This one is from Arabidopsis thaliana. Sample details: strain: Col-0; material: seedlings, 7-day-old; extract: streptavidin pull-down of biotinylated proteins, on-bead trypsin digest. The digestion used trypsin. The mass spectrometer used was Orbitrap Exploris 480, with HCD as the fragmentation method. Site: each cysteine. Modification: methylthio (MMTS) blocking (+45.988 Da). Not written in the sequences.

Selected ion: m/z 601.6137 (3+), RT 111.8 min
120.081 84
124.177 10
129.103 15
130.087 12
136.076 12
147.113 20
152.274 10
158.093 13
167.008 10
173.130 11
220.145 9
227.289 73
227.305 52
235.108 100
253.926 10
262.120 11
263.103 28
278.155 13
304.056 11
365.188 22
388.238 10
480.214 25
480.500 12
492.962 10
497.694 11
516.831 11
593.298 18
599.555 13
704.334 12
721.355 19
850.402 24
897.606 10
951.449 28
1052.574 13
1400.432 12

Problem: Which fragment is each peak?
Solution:
m/z 147.113: y1
m/z 278.155: y2
m/z 365.188: y3
m/z 480.214: y4
m/z 593.298: y5
m/z 721.355: y6
m/z 850.402: y7
m/z 951.449: y8
m/z 263.103: b2
m/z 129.103: y1-18
m/z 130.087: y1-17
m/z 704.334: y6-17
m/z 235.108: a2
m/z 262.120: FN internal
m/z 120.081: F immonium

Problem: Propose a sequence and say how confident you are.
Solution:
1. DFFNAGSLTEQLDSMK, 0.99

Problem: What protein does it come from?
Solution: Phosphoglucan, water dikinase, chloroplastic (GWD3, Q6ZY51), residues 434 to 449 (other genes whose proteins hold it: 4).